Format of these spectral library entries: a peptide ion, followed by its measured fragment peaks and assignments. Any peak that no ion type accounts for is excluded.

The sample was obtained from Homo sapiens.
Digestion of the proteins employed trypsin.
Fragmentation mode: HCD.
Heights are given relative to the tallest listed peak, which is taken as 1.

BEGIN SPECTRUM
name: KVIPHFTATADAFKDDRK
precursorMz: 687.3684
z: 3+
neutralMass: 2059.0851
110.072 / 0.22 [imm H]
120.081 / 0.23 [imm F]
129.102 / 1.00 [y(1)-H2O+]
130.086 / 0.11 [y(1)-NH3+]
147.113 / 0.13 [y(1)+]
210.160 / 0.04 [b(2)-H2O+]
211.144 / 0.03 [b(2)-NH3+]
303.213 / 0.11 [y(2)+]
313.259 / 0.04 [a(3)+]
323.243 / 0.09 [b(3)-H2O+]
341.255 / 0.09 [b(3)+]
382.186 / 0.06 [int PHF]
418.241 / 0.16 [y(3)+]
533.266 / 0.10 [y(4)+]
661.358 / 0.08 [y(5)+]
743.369 / 0.08 [y(13)++]
811.890 / 0.03 [y(14)++]
860.423 / 0.07 [y(15)++]
879.470 / 0.11 [y(7)+]
994.478 / 0.10 [y(8)+]
1065.522 / 0.04 [y(9)+]
1166.581 / 0.06 [y(10)+]
1338.649 / 0.09 [y(12)+]
END SPECTRUM
Assignment confidence: 99%

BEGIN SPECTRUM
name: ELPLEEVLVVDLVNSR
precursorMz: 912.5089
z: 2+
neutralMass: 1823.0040
175.119 / 0.18 [y(1)+]
183.148 / 0.33 [int LP-CO]
211.143 / 0.27 [int LP]
215.138 / 0.23 [a(2)+]
243.133 / 0.19 [b(2)+]
259.092 / 0.07 [int EE]
312.192 / 0.08 [a(3)+]
322.176 / 0.12 [b(3)-H2O+]
340.185 / 0.49 [b(3)+]
358.160 / 0.08 [int EEV]
376.193 / 0.12 [y(3)+]
469.227 / 0.70 [int PLEE]
471.242 / 0.09 [int LEEV]
475.262 / 0.05 [y(4)+]
564.301 / 0.07 [b(5)-H2O+]
568.296 / 0.23 [int PLEEV]
588.345 / 0.49 [y(5)+]
681.381 / 0.18 [int PLEEVL]
693.346 / 0.05 [b(6)-H2O+]
703.368 / 0.26 [y(6)+]
802.439 / 0.55 [y(7)+]
810.423 / 0.05 [b(7)+]
901.507 / 0.78 [y(8)+]
1014.589 / 1.00 [y(9)+]
1113.657 / 0.38 [y(10)+]
1224.694 / 0.08 [y(11)-H2O+]
1242.708 / 0.33 [y(11)+]
1353.718 / 0.05 [y(12)-H2O+]
1371.739 / 0.30 [y(12)+]
1484.817 / 0.15 [y(13)+]
1581.874 / 0.13 [y(14)+]
END SPECTRUM
Assignment confidence: 99%

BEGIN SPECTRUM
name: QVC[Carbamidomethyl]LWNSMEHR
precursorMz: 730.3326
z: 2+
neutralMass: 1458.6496
101.072 / 0.09 [a(1)+]
110.072 / 0.13 [imm H]
133.043 / 0.38 [imm C(cam)]
159.092 / 0.21 [imm W]
175.120 / 0.46 [y(1)+]
200.140 / 0.75 [a(2)+]
210.124 / 0.21 [b(2)-H2O+]
211.108 / 0.08 [b(2)-NH3+]
228.135 / 0.33 [b(2)+]
246.128 / 0.20 [int C[Carbamidomethyl]L-CO]
274.122 / 0.14 [int C[Carbamidomethyl]L]
312.179 / 0.41 [y(2)+]
370.155 / 0.19 [b(3)-H2O+]
371.139 / 0.81 [b(3)-NH3+]
388.166 / 0.28 [b(3)+]
441.221 / 0.14 [y(3)+]
483.240 / 0.09 [b(4)-H2O+]
484.222 / 0.14 [b(4)-NH3+]
572.264 / 0.13 [y(4)+]
616.770 / 0.15 [y(9)++]
659.293 / 0.34 [y(5)+]
670.304 / 0.10 [b(5)-NH3+]
721.327 / 0.62 [prec-H2O++]
756.311 / 0.11 [y(6)-NH3+]
773.337 / 0.83 [y(6)+]
942.392 / 0.11 [y(7)-NH3+]
959.417 / 1.00 [y(7)+]
1072.501 / 0.43 [y(8)+]
1215.509 / 0.07 [y(9)-NH3+]
1232.532 / 0.78 [y(9)+]
END SPECTRUM
Assignment confidence: 99%